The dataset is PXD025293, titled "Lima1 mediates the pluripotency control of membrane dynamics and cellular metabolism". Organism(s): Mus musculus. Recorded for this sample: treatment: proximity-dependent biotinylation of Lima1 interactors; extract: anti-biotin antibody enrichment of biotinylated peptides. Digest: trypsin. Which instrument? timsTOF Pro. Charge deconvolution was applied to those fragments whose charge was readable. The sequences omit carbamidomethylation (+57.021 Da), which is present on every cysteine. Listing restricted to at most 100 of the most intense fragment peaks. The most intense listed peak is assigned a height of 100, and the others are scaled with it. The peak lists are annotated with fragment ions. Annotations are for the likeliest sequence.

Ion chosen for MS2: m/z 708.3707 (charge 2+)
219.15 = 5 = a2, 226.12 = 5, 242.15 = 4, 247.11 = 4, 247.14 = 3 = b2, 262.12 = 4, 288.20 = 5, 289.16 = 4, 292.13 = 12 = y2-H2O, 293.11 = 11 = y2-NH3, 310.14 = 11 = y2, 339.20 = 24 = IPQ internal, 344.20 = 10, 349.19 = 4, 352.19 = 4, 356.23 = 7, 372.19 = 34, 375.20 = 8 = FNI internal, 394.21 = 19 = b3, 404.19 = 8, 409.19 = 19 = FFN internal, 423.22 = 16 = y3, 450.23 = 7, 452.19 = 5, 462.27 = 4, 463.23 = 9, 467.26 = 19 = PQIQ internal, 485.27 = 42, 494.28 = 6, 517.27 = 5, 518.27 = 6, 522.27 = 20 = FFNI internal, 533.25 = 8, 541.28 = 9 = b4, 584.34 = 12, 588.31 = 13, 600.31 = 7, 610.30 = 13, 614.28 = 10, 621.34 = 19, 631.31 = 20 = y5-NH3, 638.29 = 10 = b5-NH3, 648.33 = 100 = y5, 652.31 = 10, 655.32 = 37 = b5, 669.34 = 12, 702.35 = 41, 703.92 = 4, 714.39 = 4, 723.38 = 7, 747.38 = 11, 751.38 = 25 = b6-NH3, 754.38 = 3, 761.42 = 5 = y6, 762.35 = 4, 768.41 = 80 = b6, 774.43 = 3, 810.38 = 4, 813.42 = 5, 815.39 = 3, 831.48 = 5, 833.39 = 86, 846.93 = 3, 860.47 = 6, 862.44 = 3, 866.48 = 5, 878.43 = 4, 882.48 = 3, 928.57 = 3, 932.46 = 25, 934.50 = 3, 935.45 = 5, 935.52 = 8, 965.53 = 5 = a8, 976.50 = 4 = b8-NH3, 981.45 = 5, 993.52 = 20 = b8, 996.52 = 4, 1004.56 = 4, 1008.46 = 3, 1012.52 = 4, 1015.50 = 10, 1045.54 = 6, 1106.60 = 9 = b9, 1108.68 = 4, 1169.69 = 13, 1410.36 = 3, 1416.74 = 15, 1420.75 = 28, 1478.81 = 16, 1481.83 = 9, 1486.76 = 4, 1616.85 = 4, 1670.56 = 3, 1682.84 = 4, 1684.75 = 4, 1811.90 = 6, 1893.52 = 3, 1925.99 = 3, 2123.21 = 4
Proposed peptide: FVFFNIPQIQY - 0.99
Mods: none; Formula: C72H98N14O16; Monoisotopic mass: 1414.7285 Da; Precursor mass error: -1.2 ppm; Bond coverage: 7 of 10; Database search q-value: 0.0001; Protein: Small ribosomal subunit protein mS25 (Mrps25, Q9D125); Residues: 47-57; Organism: Mus musculus; Measured neutral mass: 1414.727 Da; Termini: one end was not made by the enzyme